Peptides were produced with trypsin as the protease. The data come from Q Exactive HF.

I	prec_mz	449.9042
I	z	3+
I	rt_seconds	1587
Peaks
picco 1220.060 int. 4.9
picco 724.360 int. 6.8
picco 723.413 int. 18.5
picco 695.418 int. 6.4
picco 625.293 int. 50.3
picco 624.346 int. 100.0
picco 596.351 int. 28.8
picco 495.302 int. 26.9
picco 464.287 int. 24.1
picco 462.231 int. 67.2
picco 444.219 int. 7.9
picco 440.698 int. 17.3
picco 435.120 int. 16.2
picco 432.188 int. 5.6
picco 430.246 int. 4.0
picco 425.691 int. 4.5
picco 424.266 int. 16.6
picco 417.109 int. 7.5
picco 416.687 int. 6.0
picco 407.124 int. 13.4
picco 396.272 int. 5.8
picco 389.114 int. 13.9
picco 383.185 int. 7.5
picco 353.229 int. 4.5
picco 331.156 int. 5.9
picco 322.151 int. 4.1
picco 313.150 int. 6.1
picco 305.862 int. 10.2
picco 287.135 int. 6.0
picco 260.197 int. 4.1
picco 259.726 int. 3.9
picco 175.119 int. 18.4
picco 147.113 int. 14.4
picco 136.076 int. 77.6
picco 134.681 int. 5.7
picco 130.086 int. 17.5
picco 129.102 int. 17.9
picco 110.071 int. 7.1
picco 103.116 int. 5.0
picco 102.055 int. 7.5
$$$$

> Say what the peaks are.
{"175.119": "y1", "462.231": "y4", "625.293": "y5", "313.150": "y5^2", "724.360": "y6", "353.229": "b3", "424.266": "b4", "495.302": "b5", "624.346": "b6", "723.413": "b7", "287.135": "y2-NH3", "444.219": "y4-H2O", "396.272": "a4", "596.351": "a6", "695.418": "a7", "102.055": "immonium E", "136.076": "immonium Y"}

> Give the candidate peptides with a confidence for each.
  RPVAAEVYGTER	99%

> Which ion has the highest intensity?
Ion b6 is the peak at m/z 624.346: the first 6 residues (RPVAAE), charge 1+.

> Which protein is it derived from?
Lactotransferrin (LTF, P02788), residues 94 to 105.

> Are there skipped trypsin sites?
There are none.